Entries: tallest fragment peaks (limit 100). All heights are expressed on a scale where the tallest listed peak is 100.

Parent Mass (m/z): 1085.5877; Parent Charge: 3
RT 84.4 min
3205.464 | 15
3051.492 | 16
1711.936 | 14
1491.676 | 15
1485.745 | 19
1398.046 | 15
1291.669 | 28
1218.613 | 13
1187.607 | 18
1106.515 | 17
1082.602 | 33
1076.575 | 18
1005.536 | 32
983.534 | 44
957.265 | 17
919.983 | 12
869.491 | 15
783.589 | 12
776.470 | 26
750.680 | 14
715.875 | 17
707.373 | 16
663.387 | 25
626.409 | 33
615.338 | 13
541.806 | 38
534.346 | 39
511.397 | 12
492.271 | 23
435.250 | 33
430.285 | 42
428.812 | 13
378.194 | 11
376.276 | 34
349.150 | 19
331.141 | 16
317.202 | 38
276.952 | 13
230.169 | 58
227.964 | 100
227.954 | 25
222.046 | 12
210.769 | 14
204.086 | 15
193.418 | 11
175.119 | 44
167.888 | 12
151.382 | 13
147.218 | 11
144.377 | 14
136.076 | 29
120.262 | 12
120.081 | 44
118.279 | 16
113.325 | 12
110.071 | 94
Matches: {"(tmt)-SLPVNENVFNSLILGHSQANDLESAK(tmt)": "99%"}
Modifications: a TMT 6/10/11-plex tag on the N-terminus and a TMT 6/10/11-plex tag on K26 | Molecular formula: C137[13C]8H234N36[15N]2O46 | From protein: Leucine-rich PPR motif-containing protein, mitochondrial (bsf, Q9VJ86) | Residues: 205-230
Peak annotations:
* 110.071 = Imm-H
* 230.169 = whole tag
* 120.081 = Imm-F
* 983.534 = b7
* 430.285 = b2
* 534.346 = y3
* 317.202 = b1
* 376.276 = y1
* 1082.602 = b8
* 626.409 = b4
* 1005.536 = y7
* 1291.669 = y10
* 776.470 = y5
* 663.387 = y4
* 1485.745 = y12
* 349.150 = int. FNS
* 1187.607 = y9-NH3
* 1076.575 = y8
* 331.141 = int. FNS-H2O
* 869.491 = b6

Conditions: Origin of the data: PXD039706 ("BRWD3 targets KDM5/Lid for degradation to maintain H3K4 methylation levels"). The origin of the sample is Drosophila melanogaster. Sample details: material: embryos; time: 18-24 h after egg laying; extract: anti-HA immunoprecipitation; mixed conditions: BRWD3-HA IP and Oregon-R control IP, 3 replicates each. Enzyme: trypsin. Which instrument and fragmentation? Orbitrap Fusion and HCD.